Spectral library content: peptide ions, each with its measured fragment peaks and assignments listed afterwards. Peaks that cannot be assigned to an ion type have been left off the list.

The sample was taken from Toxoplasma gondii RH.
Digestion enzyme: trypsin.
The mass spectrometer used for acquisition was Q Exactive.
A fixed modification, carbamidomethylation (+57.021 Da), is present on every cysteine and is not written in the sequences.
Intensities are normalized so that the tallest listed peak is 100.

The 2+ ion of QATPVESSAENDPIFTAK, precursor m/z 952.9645
[129.102, 17] <y1-H2O>
[130.086, 4] <y1-NH3>
[147.113, 16] <y1>
[155.081, 8] <int. AT-H2O>
[169.134, 49] <int. PV-CO>
[172.108, 13] <a2>
[173.092, 8] <int. AT>
[182.092, 13] <b2-H2O>
[183.077, 21] <b2-NH3>
[197.129, 26] <int. PV>
[199.108, 3] <int. TP>
[200.103, 67] <b2>
[218.150, 19] <y2>
[280.164, 4] <int. TPV-H2O>
[283.140, 30] <b3-H2O>
[284.124, 36] <b3-NH3>
[298.176, 11] <int. TPV>
[301.150, 55] <b3>
[319.197, 38] <y3>
[326.170, 42] <int. PVE>
[381.176, 5] <b4-NH3>
[413.202, 13] <int. PVES>
[427.220, 10] <int. TPVE>
[466.266, 37] <y4>
[480.242, 17] <b5-NH3>
[608.299, 9] <b6-H2O>
[609.290, 9] <b6-NH3>
[676.401, 100] <y6>
[791.434, 14] <y7>
[793.889, 19] <y15-H2O²⁺>
[802.892, 92] <y15²⁺>
[844.409, 17] <y16-H2O²⁺>
[853.417, 39] <y16²⁺>
[905.468, 23] <y8>
[943.957, 73] <p-H2O²⁺>
[1034.517, 25] <y9>
[1105.549, 29] <y10>
[1192.585, 33] <y11>
[1211.505, 11] <b12-H2O>
[1279.620, 60] <y12>
[1408.658, 42] <y13>
[1507.726, 4] <y14>
[1604.776, 61] <y15>
Estimated probability: 0.99

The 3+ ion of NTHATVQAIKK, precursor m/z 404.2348
[101.071, 30] <immonium Q>
[110.072, 27] <immonium H>
[129.102, 100] <y1-H2O>
[130.086, 13] <y1-NH3>
[147.113, 22] <y1>
[188.103, 11] <a2>
[201.124, 6] <int. TV>
[209.104, 12] <int. HA>
[216.098, 6] <b2>
[228.134, 4] <int. VQ>
[230.169, 7] <y4²⁺>
[239.114, 4] <int. TH>
[242.188, 10] <int. IK>
[254.120, 6] <b5-H2O²⁺>
[257.197, 8] <y2-H2O>
[263.125, 4] <b5²⁺>
[275.208, 29] <y2>
[285.684, 21] <y5-NH3²⁺>
[292.142, 4] <int. THA-H2O>
[294.198, 5] <y5²⁺>
[310.151, 9] <int. THA>
[313.186, 5] <int. QAI>
[332.537, 6] <y9³⁺>
[335.148, 4] <b3-H2O>
[353.157, 9] <b3>
[366.220, 7] <y10³⁺>
[388.292, 18] <y3>
[398.561, 14] <p-NH3³⁺>
[411.201, 4] <int. THAT>
[424.195, 12] <b4>
[429.777, 7] <y8²⁺>
[459.330, 61] <y4>
[489.795, 5] <y9-NH3²⁺>
[498.305, 18] <y9²⁺>
[507.231, 27] <b5-H2O>
[508.222, 11] <b5-NH3>
[525.243, 43] <b5>
[570.362, 36] <y5-NH3>
[587.388, 24] <y5>
[606.299, 20] <b6-H2O>
[624.307, 11] <b6>
[686.453, 5] <y6>
[752.364, 4] <b7>
[787.501, 6] <y7>
[858.537, 6] <y8>
Estimated probability: 0.99

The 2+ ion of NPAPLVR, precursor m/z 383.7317
[112.087, 2] <immonium R-NH3>
[158.092, 2] <y1-NH3>
[175.119, 25] <y1>
[184.108, 6] <a2>
[195.076, 17] <b2-NH3>
[212.103, 31] <b2>
[242.665, 23] <y4²⁺>
[257.160, 3] <y2-NH3>
[265.129, 2] <b3-H2O>
[266.113, 21] <b3-NH3>
[274.186, 2] <y2>
[283.140, 10] <b3>
[326.709, 13] <y6²⁺>
[387.270, 5] <y3>
[467.298, 5] <y4-NH3>
[484.324, 100] <y4>
[555.360, 22] <y5>
[652.418, 7] <y6>
Estimated probability: 0.99